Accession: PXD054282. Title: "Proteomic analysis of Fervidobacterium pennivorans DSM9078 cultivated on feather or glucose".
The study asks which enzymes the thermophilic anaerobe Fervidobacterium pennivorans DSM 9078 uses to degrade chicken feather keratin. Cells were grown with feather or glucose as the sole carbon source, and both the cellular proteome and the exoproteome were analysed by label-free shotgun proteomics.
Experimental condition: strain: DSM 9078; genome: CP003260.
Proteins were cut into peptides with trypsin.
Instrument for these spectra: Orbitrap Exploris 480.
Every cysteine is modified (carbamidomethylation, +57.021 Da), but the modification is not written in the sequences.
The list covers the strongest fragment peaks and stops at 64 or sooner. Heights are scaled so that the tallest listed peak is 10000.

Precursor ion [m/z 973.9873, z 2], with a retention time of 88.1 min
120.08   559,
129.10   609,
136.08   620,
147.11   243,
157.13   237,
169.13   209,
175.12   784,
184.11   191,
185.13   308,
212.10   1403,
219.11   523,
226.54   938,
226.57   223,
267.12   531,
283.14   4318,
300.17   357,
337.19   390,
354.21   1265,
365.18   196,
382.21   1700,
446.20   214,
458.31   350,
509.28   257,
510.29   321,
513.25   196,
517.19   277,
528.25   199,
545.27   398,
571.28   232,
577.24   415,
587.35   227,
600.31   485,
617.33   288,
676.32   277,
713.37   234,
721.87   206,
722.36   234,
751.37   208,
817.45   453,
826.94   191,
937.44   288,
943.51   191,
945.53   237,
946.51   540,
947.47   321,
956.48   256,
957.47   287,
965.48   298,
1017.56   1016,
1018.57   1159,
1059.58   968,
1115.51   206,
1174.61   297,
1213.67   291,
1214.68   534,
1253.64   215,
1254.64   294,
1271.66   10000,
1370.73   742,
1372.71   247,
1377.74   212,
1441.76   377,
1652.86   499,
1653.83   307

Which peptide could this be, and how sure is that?
YMPNAVPDLESISQNLR (0.99)

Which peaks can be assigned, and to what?
136.08: immonium Y | 175.12: y1 | 184.11: int(PN-CO) | 212.10: int(PN) | 267.12: a2 | 283.14: int(PNA) | 382.21: int(PNAV) | 577.24: b5 | 600.31: y5-NH3 | 617.33: y5 | 676.32: b6 | 817.45: y7 | 826.94: y15++ | 946.51: y8 | 965.48: parent-NH3++ | 1059.58: y9 | 1174.61: y10 | 1253.64: y11-H2O | 1254.64: y11-NH3 | 1271.66: y11 | 1370.73: y12 | 1441.76: y13 | 1652.86: y15